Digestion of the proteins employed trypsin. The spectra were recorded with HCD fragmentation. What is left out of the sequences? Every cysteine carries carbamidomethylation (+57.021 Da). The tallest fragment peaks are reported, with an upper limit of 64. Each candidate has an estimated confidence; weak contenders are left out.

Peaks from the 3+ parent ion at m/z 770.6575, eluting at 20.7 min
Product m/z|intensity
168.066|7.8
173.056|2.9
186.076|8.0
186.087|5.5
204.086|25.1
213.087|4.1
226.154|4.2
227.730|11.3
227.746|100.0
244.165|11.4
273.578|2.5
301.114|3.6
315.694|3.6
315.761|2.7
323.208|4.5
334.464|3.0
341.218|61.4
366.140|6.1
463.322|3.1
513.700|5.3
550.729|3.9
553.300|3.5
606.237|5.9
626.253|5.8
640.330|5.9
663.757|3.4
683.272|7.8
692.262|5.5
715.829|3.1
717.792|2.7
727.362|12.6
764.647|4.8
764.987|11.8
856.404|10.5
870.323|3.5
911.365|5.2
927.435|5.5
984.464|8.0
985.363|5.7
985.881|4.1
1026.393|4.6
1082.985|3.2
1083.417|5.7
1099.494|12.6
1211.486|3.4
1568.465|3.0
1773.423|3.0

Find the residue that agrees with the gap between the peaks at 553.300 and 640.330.
The peaks are 87.030 apart, matching serine (S) with residue mass 87.032.

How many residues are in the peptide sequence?
23 residues in total.

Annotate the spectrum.
  173.056 int. DG
  186.087 int. GQ
  213.087 int. PD
  226.154 y2-H2O
  244.165 y2
  301.114 int. DGQ
  323.208 y3-H2O
  341.218 y3
  513.700 b10++
  553.300 y5
  606.237 b12++
  626.253 b6
  640.330 y6
  663.757 b13++
  683.272 b7
  692.262 b14++
  727.362 y7
  764.647 p-H2O+++
  764.987 p-NH3+++
  856.404 y8
  870.323 b18-H2O++
  911.365 b9
  927.435 y9
  984.464 y10
  985.363 b20++
  1026.393 b10
  1083.417 b11
  1099.494 y11
  1211.486 b12

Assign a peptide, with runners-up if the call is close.
  ASSEHNGPMDGQN(deam)GAESSPDPPK	99%

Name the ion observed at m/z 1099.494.
m/z 1099.494 is y11: the last 11 residues (NGAESSPDPPK), charge 1+.